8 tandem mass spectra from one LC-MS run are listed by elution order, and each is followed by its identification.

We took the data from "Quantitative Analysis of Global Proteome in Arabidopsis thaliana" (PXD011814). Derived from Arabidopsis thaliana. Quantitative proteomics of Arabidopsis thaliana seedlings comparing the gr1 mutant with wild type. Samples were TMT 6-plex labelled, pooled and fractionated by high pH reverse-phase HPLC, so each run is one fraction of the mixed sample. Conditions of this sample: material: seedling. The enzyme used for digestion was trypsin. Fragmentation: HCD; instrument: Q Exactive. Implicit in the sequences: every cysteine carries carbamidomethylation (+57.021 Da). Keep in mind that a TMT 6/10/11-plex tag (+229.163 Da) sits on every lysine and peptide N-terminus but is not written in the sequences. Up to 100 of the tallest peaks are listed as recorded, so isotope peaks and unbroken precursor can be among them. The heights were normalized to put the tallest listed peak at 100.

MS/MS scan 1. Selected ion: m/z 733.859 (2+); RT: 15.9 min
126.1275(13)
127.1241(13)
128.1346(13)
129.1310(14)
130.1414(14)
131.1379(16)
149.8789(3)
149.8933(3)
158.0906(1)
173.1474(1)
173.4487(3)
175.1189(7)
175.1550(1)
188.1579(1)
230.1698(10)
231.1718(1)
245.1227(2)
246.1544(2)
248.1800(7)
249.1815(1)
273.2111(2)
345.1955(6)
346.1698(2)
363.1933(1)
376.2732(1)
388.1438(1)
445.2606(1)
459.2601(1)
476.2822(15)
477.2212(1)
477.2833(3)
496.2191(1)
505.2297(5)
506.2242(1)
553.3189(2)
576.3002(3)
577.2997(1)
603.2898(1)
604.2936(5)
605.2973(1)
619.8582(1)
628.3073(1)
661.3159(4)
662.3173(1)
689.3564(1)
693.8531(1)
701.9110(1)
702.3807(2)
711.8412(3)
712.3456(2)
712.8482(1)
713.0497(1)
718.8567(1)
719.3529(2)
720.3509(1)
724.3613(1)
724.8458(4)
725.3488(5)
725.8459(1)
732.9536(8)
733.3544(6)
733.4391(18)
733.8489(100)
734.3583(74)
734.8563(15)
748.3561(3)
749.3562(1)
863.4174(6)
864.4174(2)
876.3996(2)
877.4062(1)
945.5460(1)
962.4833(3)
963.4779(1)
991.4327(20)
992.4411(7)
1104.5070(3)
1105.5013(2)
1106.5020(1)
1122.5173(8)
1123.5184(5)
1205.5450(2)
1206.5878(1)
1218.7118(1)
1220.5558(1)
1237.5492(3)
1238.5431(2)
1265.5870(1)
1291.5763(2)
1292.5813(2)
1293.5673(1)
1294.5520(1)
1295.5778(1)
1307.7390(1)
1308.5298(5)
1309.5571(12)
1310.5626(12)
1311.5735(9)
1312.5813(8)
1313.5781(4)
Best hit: DCVGSQDLTSR (very high, 99%)
Theoretical neutral mass: 1465.7034 Da
Peak annotations: reporter ion = 126.1275, reporter ion = 127.1241, reporter ion = 128.1346, reporter ion = 129.1310, reporter ion = 130.1414, reporter ion = 131.1379, y1-17 = 158.0906, y1 = 175.1189, tag ion = 230.1698, tag ion M+1 = 231.1718, y2-17 = 245.1227, b1 = 345.1955, y3-17 = 346.1698, y3 = 363.1933, internal GSQD = 388.1438, y4-17 = 459.2601, y4 = 476.2822, a2 = 477.2212, y4 M+1 = 477.2833, b2 = 505.2297, a3 = 576.3002, a3 M+1 = 577.2997, b3 = 604.2936, b3 M+1 = 605.2973, b4 = 661.3159, b4 M+1 = 662.3173, y6 = 719.3529, a5 = 720.3509, parent-18^2 = 724.8458, parent-17^2 = 725.3488, parent-17^2 M+1 = 725.8459, b5 = 748.3561, b5 M+1 = 749.3562, y8 = 863.4174, y8 M+1 = 864.4174, b6 = 876.3996, b6 M+1 = 877.4062, y9 = 962.4833, b7 = 991.4327, b7 M+1 = 992.4411, b8 = 1104.5070, b8 M+1 = 1105.5013, b8 M+2 = 1106.5020, y10 = 1122.5173, y10 M+1 = 1123.5184, b9 = 1205.5450, b10 = 1292.5813

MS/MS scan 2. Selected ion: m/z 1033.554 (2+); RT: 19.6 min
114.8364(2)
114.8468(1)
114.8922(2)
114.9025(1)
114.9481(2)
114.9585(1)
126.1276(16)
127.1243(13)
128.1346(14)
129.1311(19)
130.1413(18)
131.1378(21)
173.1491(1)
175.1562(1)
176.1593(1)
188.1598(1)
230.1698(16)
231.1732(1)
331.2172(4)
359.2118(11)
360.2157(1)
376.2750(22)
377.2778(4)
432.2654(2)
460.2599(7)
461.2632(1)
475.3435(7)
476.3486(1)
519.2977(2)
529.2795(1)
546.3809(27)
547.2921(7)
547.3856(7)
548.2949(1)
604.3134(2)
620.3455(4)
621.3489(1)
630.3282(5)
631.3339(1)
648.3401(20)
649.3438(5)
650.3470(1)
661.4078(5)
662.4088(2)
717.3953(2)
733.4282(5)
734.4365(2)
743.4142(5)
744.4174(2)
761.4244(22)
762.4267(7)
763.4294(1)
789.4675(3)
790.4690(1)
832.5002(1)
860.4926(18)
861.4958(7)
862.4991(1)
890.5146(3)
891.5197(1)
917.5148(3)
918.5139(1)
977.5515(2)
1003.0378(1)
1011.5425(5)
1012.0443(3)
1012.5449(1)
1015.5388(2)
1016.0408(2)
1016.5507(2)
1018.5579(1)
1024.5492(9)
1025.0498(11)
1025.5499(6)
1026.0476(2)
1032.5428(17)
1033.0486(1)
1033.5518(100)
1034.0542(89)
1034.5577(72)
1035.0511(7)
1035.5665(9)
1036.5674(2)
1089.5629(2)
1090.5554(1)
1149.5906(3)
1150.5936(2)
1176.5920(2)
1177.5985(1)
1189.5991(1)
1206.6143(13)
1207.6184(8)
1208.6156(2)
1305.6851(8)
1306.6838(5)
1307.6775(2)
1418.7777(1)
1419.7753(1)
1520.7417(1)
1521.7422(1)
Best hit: ETSTIVGDGSTQDAVK (very high, 99%)
Theoretical neutral mass: 2065.0945 Da
Peak annotations: reporter ion = 126.1276, reporter ion = 127.1243, reporter ion = 128.1346, reporter ion = 129.1311, reporter ion = 130.1413, reporter ion = 131.1378, tag ion = 230.1698, tag ion M+1 = 231.1732, a1 = 331.2172, b1 = 359.2118, b1 M+1 = 360.2157, y1 = 376.2750, y1 M+1 = 377.2778, a2 = 432.2654, b2 = 460.2599, b2 M+1 = 461.2632, y2 = 475.3435, y2 M+1 = 476.3486, a3 = 519.2977, b3-18 = 529.2795, y3 = 546.3809, b3 = 547.2921, y3 M+1 = 547.3856, b3 M+1 = 548.2949, a4 = 620.3455, a4 M+1 = 621.3489, b4-18 = 630.3282, b4-18 M+1 = 631.3339, b4 = 648.3401, b4 M+1 = 649.3438, b4 M+2 = 650.3470, y4 = 661.4078, y4 M+1 = 662.4088, a5 = 733.4282, a5 M+1 = 734.4365, b5-18 = 743.4142, b5-18 M+1 = 744.4174, b5 = 761.4244, b5 M+1 = 762.4267, b5 M+2 = 763.4294, y5 = 789.4675, y5 M+1 = 790.4690, a6 = 832.5002, b6 = 860.4926, b6 M+1 = 861.4958, b6 M+2 = 862.4991, y6 = 890.5146, y6 M+1 = 891.5197, b7 = 917.5148, b7 M+1 = 918.5139, y7 = 977.5515, parent-18^2 = 1024.5492, parent-18^2 M+1 = 1025.0498, parent-18^2 M+2 = 1025.5499, parent-18^2 M+3 = 1026.0476, parent^2 = 1033.5518, parent^2 M+1 = 1034.0542, parent^2 M+2 = 1034.5577, parent^2 M+3 = 1035.0511, b9 = 1089.5629, y9 = 1149.5906, y9 M+1 = 1150.5936, b10 = 1176.5920, b10 M+1 = 1177.5985, y10-17 = 1189.5991, y10 = 1206.6143, y10 M+1 = 1207.6184, y10 M+2 = 1208.6156, y11 = 1305.6851, y11 M+1 = 1306.6838, y11 M+2 = 1307.6775, y12 = 1418.7777, y12 M+1 = 1419.7753

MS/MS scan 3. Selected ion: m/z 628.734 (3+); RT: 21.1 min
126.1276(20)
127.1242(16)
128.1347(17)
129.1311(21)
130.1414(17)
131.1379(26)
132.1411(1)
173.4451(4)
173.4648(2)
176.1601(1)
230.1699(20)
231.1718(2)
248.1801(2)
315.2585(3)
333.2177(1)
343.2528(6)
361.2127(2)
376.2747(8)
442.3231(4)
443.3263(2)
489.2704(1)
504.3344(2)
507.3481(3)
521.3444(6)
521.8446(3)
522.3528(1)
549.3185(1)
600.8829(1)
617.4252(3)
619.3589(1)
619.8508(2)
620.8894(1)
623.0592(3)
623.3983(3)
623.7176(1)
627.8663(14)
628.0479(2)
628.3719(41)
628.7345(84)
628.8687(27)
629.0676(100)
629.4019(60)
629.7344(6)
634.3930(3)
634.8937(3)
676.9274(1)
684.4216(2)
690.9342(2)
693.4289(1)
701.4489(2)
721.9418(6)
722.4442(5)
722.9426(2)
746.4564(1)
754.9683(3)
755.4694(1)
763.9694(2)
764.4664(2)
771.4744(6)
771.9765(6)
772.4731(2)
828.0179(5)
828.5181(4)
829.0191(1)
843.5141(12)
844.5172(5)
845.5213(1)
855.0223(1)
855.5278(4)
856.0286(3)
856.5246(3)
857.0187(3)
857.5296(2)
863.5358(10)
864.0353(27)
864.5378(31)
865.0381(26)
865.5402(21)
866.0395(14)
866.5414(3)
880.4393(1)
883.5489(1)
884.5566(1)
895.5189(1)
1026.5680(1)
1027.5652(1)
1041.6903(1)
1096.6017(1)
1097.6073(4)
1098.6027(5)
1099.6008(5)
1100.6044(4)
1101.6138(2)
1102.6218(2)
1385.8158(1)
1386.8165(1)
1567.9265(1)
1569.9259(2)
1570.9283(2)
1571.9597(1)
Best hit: LVGANKPELQK (very high, 99%)
Theoretical neutral mass: 1883.1813 Da
Peak annotations: reporter ion = 126.1276, reporter ion = 127.1242, reporter ion = 128.1347, reporter ion = 129.1311, reporter ion = 130.1414, reporter ion = 131.1379, reporter ion M+1 = 132.1411, tag ion = 230.1699, tag ion M+1 = 231.1718, a1 = 315.2585, b1 = 343.2528, y1 = 376.2747, b2 = 442.3231, b2 M+1 = 443.3263, y2 = 504.3344, b6^2 = 521.3444, b6^2 M+1 = 521.8446, y6^2 = 600.8829, y3 = 617.4252, parent-17^3 = 623.0592, parent-17^3 M+1 = 623.3983, parent^3 = 628.7345, parent^3 M+1 = 629.0676, parent^3 M+2 = 629.4019, parent^3 M+3 = 629.7344, b8^2 = 634.3930, b8^2 M+1 = 634.8937, b5 = 684.4216, b9^2 = 690.9342, y8^2 = 693.4289, y9^2 = 721.9418, y9^2 M+1 = 722.4442, y9^2 M+2 = 722.9426, y4 = 746.4564, b10^2 = 754.9683, b10^2 M+1 = 755.4694, y10^2 = 771.4744, y10^2 M+1 = 771.9765, y10^2 M+2 = 772.4731, y5 = 843.5141, y5 M+1 = 844.5172, y5 M+2 = 845.5213, b6 = 1041.6903

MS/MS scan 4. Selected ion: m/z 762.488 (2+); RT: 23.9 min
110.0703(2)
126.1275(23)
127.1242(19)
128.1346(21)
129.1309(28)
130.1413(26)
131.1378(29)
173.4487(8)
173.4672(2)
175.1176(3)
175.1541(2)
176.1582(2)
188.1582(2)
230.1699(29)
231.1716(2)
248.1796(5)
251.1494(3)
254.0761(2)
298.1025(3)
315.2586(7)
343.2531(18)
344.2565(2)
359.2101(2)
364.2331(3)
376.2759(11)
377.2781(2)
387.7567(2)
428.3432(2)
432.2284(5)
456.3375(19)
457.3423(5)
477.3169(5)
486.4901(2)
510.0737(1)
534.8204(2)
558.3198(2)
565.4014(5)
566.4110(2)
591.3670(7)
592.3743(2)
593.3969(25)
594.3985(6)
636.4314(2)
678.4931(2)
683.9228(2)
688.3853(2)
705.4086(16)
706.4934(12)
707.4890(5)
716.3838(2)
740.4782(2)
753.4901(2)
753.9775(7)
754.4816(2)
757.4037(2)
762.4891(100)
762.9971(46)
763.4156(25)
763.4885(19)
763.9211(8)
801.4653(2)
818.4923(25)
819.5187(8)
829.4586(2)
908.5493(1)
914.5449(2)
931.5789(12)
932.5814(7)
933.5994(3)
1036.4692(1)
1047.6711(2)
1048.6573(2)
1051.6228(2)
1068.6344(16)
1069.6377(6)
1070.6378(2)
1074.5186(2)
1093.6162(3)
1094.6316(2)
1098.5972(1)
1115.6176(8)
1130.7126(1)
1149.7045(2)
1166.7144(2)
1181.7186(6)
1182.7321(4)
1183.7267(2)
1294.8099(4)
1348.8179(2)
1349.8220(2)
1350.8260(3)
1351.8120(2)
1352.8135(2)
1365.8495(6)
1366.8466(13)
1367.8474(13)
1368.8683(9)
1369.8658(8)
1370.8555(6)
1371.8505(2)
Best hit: LLHIINNTK (very high, 99%)
Theoretical neutral mass: 1522.9601 Da
Peak annotations: Imm-H = 110.0703, reporter ion = 126.1275, reporter ion = 127.1242, reporter ion = 128.1346, reporter ion = 129.1309, reporter ion = 130.1413, reporter ion = 131.1378, tag ion = 230.1699, tag ion M+1 = 231.1716, internal LH = 251.1494, a1 = 315.2586, b1 = 343.2531, b1 M+1 = 344.2565, internal LHI = 364.2331, y1 = 376.2759, y1 M+1 = 377.2781, a2 = 428.3432, b2 = 456.3375, b2 M+1 = 457.3423, y2 = 477.3169, y7^2 = 534.8204, a3 = 565.4014, y3 = 591.3670, y3 M+1 = 592.3743, b3 = 593.3969, b3 M+1 = 594.3985, y4-17 = 688.3853, y4 = 705.4086, parent-18^2 = 753.4901, parent-17^2 = 753.9775, parent-17^2 M+1 = 754.4816, parent^2 = 762.4891, parent^2 M+1 = 762.9971, y5-17 = 801.4653, y5 = 818.4923, y6-17 = 914.5449, y6 = 931.5789, y6 M+1 = 932.5814, b6 = 933.5994, y7 = 1068.6344, y7 M+1 = 1069.6377, y7 M+2 = 1070.6378, y8 = 1181.7186, y8 M+1 = 1182.7321, y8 M+2 = 1183.7267

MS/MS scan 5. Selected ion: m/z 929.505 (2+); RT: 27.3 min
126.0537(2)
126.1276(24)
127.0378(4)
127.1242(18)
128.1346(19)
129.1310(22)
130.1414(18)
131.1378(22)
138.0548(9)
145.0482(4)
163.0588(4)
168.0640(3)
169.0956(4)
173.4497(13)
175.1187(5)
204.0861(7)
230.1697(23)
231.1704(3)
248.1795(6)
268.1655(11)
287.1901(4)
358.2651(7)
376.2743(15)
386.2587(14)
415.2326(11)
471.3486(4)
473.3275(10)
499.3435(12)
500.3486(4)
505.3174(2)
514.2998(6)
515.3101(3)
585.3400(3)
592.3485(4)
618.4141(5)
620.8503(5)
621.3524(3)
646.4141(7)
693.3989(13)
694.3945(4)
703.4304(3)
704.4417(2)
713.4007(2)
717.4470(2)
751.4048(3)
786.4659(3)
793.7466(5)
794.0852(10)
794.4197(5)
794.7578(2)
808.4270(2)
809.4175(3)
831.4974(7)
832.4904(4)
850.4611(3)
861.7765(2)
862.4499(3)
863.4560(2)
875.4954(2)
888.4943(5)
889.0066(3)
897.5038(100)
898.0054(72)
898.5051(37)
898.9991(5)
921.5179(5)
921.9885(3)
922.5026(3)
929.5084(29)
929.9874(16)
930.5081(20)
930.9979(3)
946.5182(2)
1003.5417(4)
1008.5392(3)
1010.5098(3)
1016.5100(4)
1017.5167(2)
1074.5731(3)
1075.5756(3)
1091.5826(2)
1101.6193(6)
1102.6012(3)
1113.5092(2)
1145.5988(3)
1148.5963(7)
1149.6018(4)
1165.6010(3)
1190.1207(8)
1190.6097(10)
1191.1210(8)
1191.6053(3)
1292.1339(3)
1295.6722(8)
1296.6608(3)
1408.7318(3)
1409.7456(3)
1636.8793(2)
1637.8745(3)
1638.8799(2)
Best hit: GVIFGM[Oxidation]SLDTSEK (very high, 99%)
Theoretical neutral mass: 1856.9959 Da
Peak annotations: reporter ion = 126.1276, reporter ion = 127.1242, reporter ion = 128.1346, reporter ion = 129.1310, reporter ion = 130.1414, reporter ion = 131.1378, tag ion = 230.1697, tag ion M+1 = 231.1704, b1 = 287.1901, a2 = 358.2651, y1 = 376.2743, b2 = 386.2587, a3 = 471.3486, b3 = 499.3435, b3 M+1 = 500.3486, y2 = 505.3174, y3 = 592.3485, a4 = 618.4141, b4 = 646.4141, y4 = 693.3989, b5 = 703.4304, b6-64 = 786.4659, y5 = 808.4270, b6 = 850.4611, parent-64^2 = 897.5038, parent-64^2 M+1 = 898.0054, parent-64^2 M+2 = 898.5051, parent-64^2 M+3 = 898.9991, y6 = 921.5179, parent^2 = 929.5084, y7 = 1008.5392, y8-64 = 1091.5826, y9-64 = 1148.5963, y9-64 M+1 = 1149.6018, b9 = 1165.6010, y10-64 = 1295.6722

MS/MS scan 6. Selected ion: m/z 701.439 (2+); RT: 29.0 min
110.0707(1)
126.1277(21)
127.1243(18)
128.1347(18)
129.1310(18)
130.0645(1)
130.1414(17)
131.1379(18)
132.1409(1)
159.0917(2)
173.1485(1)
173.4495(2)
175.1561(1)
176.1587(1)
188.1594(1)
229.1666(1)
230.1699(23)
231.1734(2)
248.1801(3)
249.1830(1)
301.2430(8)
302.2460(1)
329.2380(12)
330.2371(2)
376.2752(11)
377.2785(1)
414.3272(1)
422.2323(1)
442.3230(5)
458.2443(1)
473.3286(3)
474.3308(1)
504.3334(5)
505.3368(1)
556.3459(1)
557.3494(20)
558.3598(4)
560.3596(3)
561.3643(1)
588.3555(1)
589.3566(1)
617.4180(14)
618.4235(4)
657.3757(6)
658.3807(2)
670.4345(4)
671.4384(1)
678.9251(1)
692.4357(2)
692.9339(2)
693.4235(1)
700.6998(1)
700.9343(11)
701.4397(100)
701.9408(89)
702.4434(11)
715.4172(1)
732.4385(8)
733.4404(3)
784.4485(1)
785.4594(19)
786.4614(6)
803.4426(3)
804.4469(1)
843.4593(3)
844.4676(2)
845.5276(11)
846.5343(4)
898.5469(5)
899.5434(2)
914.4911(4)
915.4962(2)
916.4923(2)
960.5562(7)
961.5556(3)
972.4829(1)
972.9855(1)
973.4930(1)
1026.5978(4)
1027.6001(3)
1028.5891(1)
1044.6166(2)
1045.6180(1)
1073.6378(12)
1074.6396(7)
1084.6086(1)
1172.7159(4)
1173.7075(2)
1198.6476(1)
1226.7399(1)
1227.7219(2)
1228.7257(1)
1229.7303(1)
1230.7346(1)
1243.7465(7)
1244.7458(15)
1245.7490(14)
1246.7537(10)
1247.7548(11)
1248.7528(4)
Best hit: VLDIDLQK (very high, 99%)
Theoretical neutral mass: 1400.8645 Da
Peak annotations: reporter ion = 126.1277, reporter ion = 127.1243, reporter ion = 128.1347, reporter ion = 129.1310, reporter ion = 130.1414, reporter ion = 131.1379, reporter ion M+1 = 132.1409, tag ion = 230.1699, tag ion M+1 = 231.1734, a1 = 301.2430, a1 M+1 = 302.2460, b1 = 329.2380, y1 = 376.2752, y1 M+1 = 377.2785, a2 = 414.3272, b2 = 442.3230, y2 = 504.3334, y2 M+1 = 505.3368, b3 = 557.3494, y3 = 617.4180, y3 M+1 = 618.4235, b4 = 670.4345, b4 M+1 = 671.4384, parent-18^2 = 692.4357, parent-18^2 M+1 = 692.9339, parent^2 = 701.4397, parent^2 M+1 = 701.9408, parent^2 M+2 = 702.4434, y4-17 = 715.4172, y4 = 732.4385, y4 M+1 = 733.4404, b5 = 785.4594, b5 M+1 = 786.4614, y5 = 845.5276, y5 M+1 = 846.5343, b6 = 898.5469, b6 M+1 = 899.5434, y6 = 960.5562, y6 M+1 = 961.5556, b7 = 1026.5978, b7 M+1 = 1027.6001, y7 = 1073.6378, y7 M+1 = 1074.6396

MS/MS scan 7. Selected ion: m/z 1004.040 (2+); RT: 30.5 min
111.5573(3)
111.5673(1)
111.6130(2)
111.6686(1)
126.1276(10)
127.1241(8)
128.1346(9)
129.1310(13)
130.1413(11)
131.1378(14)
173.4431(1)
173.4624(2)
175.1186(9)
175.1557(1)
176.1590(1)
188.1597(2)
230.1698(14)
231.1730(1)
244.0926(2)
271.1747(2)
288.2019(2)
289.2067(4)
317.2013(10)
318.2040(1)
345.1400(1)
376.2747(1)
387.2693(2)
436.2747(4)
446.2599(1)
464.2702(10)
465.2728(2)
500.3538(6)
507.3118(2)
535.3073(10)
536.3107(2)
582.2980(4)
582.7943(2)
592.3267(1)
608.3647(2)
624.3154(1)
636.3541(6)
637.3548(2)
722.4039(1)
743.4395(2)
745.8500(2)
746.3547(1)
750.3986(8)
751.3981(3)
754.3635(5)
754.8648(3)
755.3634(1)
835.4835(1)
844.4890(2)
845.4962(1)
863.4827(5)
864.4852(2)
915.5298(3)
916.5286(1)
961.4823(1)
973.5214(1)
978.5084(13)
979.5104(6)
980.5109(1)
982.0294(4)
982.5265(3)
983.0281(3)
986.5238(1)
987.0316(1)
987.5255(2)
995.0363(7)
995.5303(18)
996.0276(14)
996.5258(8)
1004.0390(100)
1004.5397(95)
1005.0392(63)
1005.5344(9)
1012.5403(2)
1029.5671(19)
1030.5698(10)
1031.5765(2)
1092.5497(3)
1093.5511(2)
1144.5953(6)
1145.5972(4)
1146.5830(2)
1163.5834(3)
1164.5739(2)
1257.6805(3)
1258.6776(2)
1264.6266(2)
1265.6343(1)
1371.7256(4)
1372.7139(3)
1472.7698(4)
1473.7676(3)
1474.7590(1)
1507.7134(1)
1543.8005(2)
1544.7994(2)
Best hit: SFATNLDNATNELVIR (very high, 99%)
Theoretical neutral mass: 2006.0636 Da
Peak annotations: reporter ion = 126.1276, reporter ion = 127.1241, reporter ion = 128.1346, reporter ion = 129.1310, reporter ion = 130.1413, reporter ion = 131.1378, y1 = 175.1186, tag ion = 230.1698, tag ion M+1 = 231.1730, internal NE = 244.0926, y2-17 = 271.1747, y2 = 288.2019, a1 = 289.2067, b1 = 317.2013, b1 M+1 = 318.2040, internal TNE = 345.1400, y3 = 387.2693, a2 = 436.2747, b2-18 = 446.2599, b2 = 464.2702, b2 M+1 = 465.2728, y4 = 500.3538, a3 = 507.3118, b3 = 535.3073, b3 M+1 = 536.3107, b4 = 636.3541, b4 M+1 = 637.3548, a5 = 722.4039, y6 = 743.4395, b5 = 750.3986, b5 M+1 = 751.3981, a6 = 835.4835, y7 = 844.4890, y7 M+1 = 845.4962, b6 = 863.4827, b6 M+1 = 864.4852, y8 = 915.5298, y8 M+1 = 916.5286, b7-17 = 961.4823, b7 = 978.5084, b7 M+1 = 979.5104, b7 M+2 = 980.5109, parent-18^2 = 995.0363, parent-17^2 = 995.5303, parent-17^2 M+1 = 996.0276, parent-17^2 M+2 = 996.5258, parent^2 = 1004.0390, parent^2 M+1 = 1004.5397, parent^2 M+2 = 1005.0392, parent^2 M+3 = 1005.5344, y9-17 = 1012.5403, y9 = 1029.5671, y9 M+1 = 1030.5698, y9 M+2 = 1031.5765, b8 = 1092.5497, b8 M+1 = 1093.5511, y10 = 1144.5953, y10 M+1 = 1145.5972, b9 = 1163.5834, y11 = 1257.6805, y11 M+1 = 1258.6776, b10 = 1264.6266, b10 M+1 = 1265.6343, y12 = 1371.7256, y13 = 1472.7698, y13 M+1 = 1473.7676, y13 M+2 = 1474.7590, b12 = 1507.7134, y14 = 1543.8005, y14 M+1 = 1544.7994

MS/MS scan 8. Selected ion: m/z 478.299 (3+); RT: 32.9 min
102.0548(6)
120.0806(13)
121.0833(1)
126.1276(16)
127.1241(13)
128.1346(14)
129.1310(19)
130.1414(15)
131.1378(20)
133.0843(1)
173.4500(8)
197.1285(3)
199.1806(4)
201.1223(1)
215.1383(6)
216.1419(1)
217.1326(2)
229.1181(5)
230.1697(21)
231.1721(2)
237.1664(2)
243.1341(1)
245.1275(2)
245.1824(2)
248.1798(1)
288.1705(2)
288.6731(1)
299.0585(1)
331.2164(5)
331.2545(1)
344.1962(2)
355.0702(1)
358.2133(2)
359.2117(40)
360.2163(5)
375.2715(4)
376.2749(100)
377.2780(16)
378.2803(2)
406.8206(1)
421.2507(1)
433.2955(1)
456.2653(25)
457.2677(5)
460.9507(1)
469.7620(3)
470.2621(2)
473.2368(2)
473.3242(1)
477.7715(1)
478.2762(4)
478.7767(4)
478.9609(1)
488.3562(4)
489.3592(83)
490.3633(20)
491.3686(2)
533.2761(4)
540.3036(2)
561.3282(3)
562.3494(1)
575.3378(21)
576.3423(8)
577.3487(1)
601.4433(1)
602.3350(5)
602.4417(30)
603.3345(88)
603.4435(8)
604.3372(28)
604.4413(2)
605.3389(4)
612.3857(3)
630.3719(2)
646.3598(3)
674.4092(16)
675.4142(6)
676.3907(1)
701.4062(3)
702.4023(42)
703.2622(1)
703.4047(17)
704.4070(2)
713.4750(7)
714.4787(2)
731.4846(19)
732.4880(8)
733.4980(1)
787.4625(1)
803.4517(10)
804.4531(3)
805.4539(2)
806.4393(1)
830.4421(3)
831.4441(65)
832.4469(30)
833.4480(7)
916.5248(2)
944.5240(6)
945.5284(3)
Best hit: EPFVELLK (very high, 99%)
Theoretical neutral mass: 1431.8743 Da
Peak annotations: Imm-E = 102.0548, Imm-F = 120.0806, Imm-F M+1 = 121.0833, reporter ion = 126.1276, reporter ion = 127.1241, reporter ion = 128.1346, reporter ion = 129.1310, reporter ion = 130.1414, reporter ion = 131.1378, internal VE-28 = 201.1223, internal EL-28 = 215.1383, internal EL-28 M+1 = 216.1419, internal PF-28 = 217.1326, internal VE = 229.1181, tag ion = 230.1697, tag ion M+1 = 231.1721, internal EL = 243.1341, internal PF = 245.1275, y2^2 = 245.1824, a1 = 331.2164, internal PFV = 344.1962, b1 = 359.2117, b1 M+1 = 360.2163, y1 = 376.2749, y1 M+1 = 377.2780, y1 M+2 = 378.2803, b2 = 456.2653, b2 M+1 = 457.2677, internal PFVE = 473.2368, y2 = 489.3592, y2 M+1 = 490.3633, y2 M+2 = 491.3686, a3 = 575.3378, a3 M+1 = 576.3423, a3 M+2 = 577.3487, y3 = 602.4417, b3 = 603.3345, y3 M+1 = 603.4435, b3 M+1 = 604.3372, y3 M+2 = 604.4413, b3 M+2 = 605.3389, a4 = 674.4092, a4 M+1 = 675.4142, b4 = 702.4023, b4 M+1 = 703.4047, b4 M+2 = 704.4070, y4-18 = 713.4750, y4-18 M+1 = 714.4787, y4 = 731.4846, y4 M+1 = 732.4880, y4 M+2 = 733.4980, a5 = 803.4517, a5 M+1 = 804.4531, a5 M+2 = 805.4539, b5 = 831.4441, b5 M+1 = 832.4469, b5 M+2 = 833.4480, b6 = 944.5240, b6 M+1 = 945.5284